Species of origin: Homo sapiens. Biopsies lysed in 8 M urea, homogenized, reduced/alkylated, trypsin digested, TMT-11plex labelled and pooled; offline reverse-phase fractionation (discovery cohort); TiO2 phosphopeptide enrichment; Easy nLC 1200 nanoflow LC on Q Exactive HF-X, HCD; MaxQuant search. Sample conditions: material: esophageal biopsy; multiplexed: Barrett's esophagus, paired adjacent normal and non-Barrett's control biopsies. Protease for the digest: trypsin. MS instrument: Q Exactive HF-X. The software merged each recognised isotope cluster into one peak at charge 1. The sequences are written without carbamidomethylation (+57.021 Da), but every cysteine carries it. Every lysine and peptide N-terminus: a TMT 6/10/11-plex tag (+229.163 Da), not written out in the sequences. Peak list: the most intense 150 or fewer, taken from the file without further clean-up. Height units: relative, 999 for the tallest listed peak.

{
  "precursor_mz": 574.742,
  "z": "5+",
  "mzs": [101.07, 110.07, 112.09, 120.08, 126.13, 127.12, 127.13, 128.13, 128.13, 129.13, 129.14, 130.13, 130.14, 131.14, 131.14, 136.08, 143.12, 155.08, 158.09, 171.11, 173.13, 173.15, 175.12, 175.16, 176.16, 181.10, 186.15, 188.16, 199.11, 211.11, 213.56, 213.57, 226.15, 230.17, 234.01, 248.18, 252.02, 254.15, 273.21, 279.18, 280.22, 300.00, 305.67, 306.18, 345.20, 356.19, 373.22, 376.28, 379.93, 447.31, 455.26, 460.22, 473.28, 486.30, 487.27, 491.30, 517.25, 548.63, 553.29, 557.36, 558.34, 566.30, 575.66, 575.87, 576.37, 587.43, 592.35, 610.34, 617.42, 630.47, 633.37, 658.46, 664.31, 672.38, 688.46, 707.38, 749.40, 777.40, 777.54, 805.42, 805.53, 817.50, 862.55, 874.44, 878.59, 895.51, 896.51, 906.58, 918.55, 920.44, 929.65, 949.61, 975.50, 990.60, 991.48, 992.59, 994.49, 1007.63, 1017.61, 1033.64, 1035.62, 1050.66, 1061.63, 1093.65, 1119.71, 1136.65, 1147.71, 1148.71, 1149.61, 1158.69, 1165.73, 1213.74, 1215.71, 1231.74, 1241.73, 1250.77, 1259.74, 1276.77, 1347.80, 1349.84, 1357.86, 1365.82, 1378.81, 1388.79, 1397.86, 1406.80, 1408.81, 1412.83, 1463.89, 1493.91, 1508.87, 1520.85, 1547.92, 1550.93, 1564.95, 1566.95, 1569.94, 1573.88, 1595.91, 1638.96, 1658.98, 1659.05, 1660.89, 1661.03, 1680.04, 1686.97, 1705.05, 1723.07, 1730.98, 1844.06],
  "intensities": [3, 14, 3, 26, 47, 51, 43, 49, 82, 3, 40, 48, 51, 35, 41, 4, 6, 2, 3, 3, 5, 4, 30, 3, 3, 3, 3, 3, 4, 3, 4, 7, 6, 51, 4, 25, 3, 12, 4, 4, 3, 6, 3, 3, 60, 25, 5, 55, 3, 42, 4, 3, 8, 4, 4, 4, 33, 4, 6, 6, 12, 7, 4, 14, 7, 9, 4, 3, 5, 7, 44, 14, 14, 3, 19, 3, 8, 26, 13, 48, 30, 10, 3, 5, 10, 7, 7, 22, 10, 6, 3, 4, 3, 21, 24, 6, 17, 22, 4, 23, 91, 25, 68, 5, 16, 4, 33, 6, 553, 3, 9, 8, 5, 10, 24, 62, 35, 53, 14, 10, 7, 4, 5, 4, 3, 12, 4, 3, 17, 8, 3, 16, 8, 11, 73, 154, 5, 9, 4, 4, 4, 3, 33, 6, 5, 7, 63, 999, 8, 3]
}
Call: TKSTGGAPTFNVTVTKTDK 90%
Modifications: only the fixed ones
Theoretical neutral mass: 2868.6732 Da
Intensity explained: 24%
Cleavages seen: 12 of 18
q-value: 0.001
From protein: Profilin-1 (PFN1, P07737)
Position in protein: 90-108
Taxon: Homo sapiens
Neutral mass: 2868.674 Da
Labelled peaks: 120.08 immonium F, 126.13 tag reporter, 127.12 tag reporter, 127.13 tag reporter, 128.13 tag reporter, 128.13 tag reporter, 129.13 tag reporter, 129.14 tag reporter, 130.13 tag reporter, 130.14 tag reporter, 131.14 tag reporter, 131.14 tag reporter, 230.17 whole tag, 376.28 y1, 491.30 y2, 592.35 y3, 896.51 y12-NH3²⁺, 949.61 y4, 990.60 b6, 1033.64 a7, 1050.66 y5, 1061.63 b7, 1158.69 b8, 1231.74 a9, 1241.73 b9-H2O, 1250.77 y7, 1259.74 b9, 1349.84 y8, 1378.81 a10, 1388.79 b10-H2O, 1406.80 b10, 1463.89 y9, 1520.85 b11